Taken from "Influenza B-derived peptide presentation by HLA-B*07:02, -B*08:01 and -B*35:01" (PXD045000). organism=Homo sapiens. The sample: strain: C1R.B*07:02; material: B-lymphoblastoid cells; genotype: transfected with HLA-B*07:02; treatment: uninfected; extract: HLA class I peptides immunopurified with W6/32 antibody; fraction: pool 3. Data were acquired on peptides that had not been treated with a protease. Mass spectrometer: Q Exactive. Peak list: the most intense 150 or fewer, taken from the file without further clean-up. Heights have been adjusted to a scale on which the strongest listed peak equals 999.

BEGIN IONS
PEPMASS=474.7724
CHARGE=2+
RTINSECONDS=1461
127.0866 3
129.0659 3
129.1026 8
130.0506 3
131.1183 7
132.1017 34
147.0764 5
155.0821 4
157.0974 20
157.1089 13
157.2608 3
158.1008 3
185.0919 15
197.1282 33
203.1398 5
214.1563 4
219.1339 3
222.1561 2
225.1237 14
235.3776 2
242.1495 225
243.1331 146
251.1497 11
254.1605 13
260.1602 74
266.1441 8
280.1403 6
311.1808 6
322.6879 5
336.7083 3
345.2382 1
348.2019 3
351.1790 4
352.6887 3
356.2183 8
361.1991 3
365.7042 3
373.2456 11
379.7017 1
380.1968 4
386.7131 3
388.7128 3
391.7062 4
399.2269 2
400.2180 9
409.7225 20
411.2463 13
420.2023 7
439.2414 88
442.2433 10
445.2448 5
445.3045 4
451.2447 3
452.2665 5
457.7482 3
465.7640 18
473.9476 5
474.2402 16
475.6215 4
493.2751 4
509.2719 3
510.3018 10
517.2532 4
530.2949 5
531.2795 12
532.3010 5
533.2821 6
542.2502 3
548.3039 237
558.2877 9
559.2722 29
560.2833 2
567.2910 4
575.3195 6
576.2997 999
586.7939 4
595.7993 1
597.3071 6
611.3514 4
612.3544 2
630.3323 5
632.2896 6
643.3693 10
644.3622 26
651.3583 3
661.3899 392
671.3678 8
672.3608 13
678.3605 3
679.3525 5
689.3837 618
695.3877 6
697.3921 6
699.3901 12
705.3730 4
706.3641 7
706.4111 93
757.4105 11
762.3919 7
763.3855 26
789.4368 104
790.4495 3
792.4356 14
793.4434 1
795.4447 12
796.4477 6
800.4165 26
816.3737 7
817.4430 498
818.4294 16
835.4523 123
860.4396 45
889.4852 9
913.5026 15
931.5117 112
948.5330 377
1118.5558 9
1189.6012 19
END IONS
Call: RPGQHIQL (confident)
Theoretical neutral mass: 947.5301 Da
Precursor error: +0.2 ppm
Backbone bonds with an ion: 7 of 7
Order not fixed by the main ion series: none
Annotation: 132.1017 is y1, 260.1602 is y2, 373.2456 is y3, 510.3018 is y4, 695.3877 is y6, 792.4356 is y7, 254.1605 is b2, 311.1808 is b3, 439.2414 is b4, 576.2997 is b5, 689.3837 is b6, 817.4430 is b7, 242.1495 is y2-H2O, 243.1331 is y2-NH3, 356.2183 is y3-NH3, 493.2751 is y4-NH3, 678.3605 is y6-NH3, 558.2877 is b5-H2O, 559.2722 is b5-NH3, 280.1403 is b5-NH3++, 671.3678 is b6-H2O, 672.3608 is b6-NH3, 800.4165 is b7-NH3, 400.2180 is b7-H2O++, 411.2463 is a4, 548.3039 is a5, 661.3899 is a6, 465.7640 is p-H2O++, 948.5330 is p, 127.0866 is int. PG-CO, 155.0821 is int. PG, 251.1497 is int. HI, 533.2821 is int. PGQHI, 793.4434 is y7 iso1